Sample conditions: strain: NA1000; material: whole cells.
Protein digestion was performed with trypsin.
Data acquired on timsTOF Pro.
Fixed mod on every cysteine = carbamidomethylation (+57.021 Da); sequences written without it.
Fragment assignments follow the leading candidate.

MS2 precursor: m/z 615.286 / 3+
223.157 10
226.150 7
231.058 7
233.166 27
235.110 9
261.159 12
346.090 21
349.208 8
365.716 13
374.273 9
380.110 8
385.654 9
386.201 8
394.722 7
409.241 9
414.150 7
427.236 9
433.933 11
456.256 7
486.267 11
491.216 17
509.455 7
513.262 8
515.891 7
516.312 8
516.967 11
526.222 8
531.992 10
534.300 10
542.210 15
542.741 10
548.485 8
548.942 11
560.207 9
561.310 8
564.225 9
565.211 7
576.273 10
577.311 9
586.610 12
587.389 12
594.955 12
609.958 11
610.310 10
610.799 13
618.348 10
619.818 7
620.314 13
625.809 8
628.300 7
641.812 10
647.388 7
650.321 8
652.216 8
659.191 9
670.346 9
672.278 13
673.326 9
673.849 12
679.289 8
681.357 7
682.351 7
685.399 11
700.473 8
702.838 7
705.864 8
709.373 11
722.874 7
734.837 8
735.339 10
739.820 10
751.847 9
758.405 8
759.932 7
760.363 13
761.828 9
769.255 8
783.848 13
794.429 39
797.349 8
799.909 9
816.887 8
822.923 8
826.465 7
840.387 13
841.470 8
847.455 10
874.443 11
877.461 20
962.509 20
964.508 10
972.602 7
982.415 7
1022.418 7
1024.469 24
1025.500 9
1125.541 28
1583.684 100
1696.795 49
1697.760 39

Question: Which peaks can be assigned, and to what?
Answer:
374.273 y3
534.300 y4
794.429 y6
1024.469 y8
1125.541 y9
619.818 y10 2+
734.837 y12 2+
1583.684 y13
1696.795 y14
261.159 b2
491.216 b4
1697.760 b14
610.799 y10-H2O 2+
702.838 y12-CH4SO 2+
783.848 y13-NH3 2+
840.387 y14-NH3 2+
233.166 a2
346.090 internal-DDD
735.339 y12 2+ isotope

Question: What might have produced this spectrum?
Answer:
* FLDDDLTDDIM[Oxidation]CVKK (99%)

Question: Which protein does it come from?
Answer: Alpha-lactalbumin (LALBA, P00711, Bos taurus), residues 99 to 113.

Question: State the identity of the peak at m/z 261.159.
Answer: The ion observed at m/z 261.159 is b2. It represents the first 2 residues (FL), charge 1+.